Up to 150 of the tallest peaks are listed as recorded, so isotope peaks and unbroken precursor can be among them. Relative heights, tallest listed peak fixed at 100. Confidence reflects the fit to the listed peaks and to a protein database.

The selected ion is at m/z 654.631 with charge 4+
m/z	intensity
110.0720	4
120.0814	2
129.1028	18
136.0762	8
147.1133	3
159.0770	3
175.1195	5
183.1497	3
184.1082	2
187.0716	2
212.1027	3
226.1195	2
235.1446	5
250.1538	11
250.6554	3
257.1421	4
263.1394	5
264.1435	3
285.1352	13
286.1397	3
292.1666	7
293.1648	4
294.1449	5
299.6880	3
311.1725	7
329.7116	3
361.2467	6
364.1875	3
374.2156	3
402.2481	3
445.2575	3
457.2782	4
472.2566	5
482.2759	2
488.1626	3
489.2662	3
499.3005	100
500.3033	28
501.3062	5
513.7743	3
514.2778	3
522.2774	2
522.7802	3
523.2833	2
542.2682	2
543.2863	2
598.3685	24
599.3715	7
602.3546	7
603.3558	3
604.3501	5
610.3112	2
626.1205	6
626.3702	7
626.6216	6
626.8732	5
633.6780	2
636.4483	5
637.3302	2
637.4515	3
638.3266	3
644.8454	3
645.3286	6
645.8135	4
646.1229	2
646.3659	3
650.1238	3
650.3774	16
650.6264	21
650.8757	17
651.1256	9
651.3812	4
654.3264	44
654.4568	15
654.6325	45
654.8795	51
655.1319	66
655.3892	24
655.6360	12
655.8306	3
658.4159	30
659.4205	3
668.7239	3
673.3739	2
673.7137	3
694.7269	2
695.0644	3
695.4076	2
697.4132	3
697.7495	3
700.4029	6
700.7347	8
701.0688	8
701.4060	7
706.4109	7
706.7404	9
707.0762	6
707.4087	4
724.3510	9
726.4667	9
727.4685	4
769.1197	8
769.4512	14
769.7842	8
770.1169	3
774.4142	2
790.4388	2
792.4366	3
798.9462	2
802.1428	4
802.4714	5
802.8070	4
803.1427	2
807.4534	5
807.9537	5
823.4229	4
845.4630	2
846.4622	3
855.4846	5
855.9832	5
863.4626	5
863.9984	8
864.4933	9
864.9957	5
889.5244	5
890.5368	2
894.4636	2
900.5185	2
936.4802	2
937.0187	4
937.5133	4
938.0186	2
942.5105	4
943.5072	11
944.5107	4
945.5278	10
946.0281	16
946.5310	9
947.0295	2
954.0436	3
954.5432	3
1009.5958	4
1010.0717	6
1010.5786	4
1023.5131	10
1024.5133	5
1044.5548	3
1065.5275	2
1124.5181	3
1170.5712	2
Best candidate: NPVTNKKHYRLYVIYKVPQVR (high, 99%)
Bond coverage: 11 of 20; Protein's organism: Homo sapiens
Labelled peaks:
110.0720 → immonium H
136.0762 → immonium Y
175.1195 → y1
184.1082 → a2
212.1027 → b2
226.1195 → internal PQ
235.1446 → internal YV-CO
250.1538 → y4(2+)
250.6554 → y4(2+) iso1
263.1394 → internal YV
292.1666 → internal YK
293.1648 → b3-H2O
294.1449 → b3-NH3
299.6880 → y5(2+)
311.1725 → b3
402.2481 → y3
482.2759 → y4-NH3
499.3005 → y4
500.3033 → y4 iso1
501.3062 → y4 iso2
598.3685 → y5
599.3715 → y5 iso1
626.1205 → y20(4+)
626.3702 → y20(4+) iso1
626.6216 → y20(4+) iso2
626.8732 → y20(4+) iso3
637.3302 → b6-NH3
650.1238 → precursor-H2O(4+)
650.3774 → precursor-NH3(4+)
650.6264 → precursor-NH3(4+) iso1
650.8757 → precursor-NH3(4+) iso2
651.1256 → precursor-NH3(4+) iso3
654.6325 → precursor(4+)
654.8795 → precursor(4+) iso1
655.1319 → precursor(4+) iso2
673.3739 → b16(3+)
673.7137 → b16(3+) iso1
697.4132 → y16(3+)
697.7495 → y16(3+) iso1
706.4109 → b17(3+)
706.7404 → b17(3+) iso1
707.0762 → b17(3+) iso2
707.4087 → b17(3+) iso3
726.4667 → y6
727.4685 → y6 iso1
769.1197 → y18(3+)
769.4512 → y18(3+) iso1
769.7842 → y18(3+) iso2
770.1169 → y18(3+) iso3
798.9462 → b13-NH3(2+)
802.1428 → y19(3+)
802.4714 → y19(3+) iso1
802.8070 → y19(3+) iso2
803.1427 → y19(3+) iso3
807.4534 → b13(2+)
807.9537 → b13(2+) iso1
855.4846 → b14-NH3(2+)
855.9832 → b14-NH3(2+) iso1
863.9984 → b14(2+)
864.4933 → b14(2+) iso1
864.9957 → b14(2+) iso2
889.5244 → y7
937.0187 → b15-NH3(2+)
937.5133 → b15-NH3(2+) iso1
938.0186 → b15-NH3(2+) iso2
945.5278 → b15(2+)
946.0281 → b15(2+) iso1
946.5310 → b15(2+) iso2
947.0295 → b15(2+) iso3

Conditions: This sample is of Homo sapiens origin. The protease here was trypsin. Frag. method: HCD.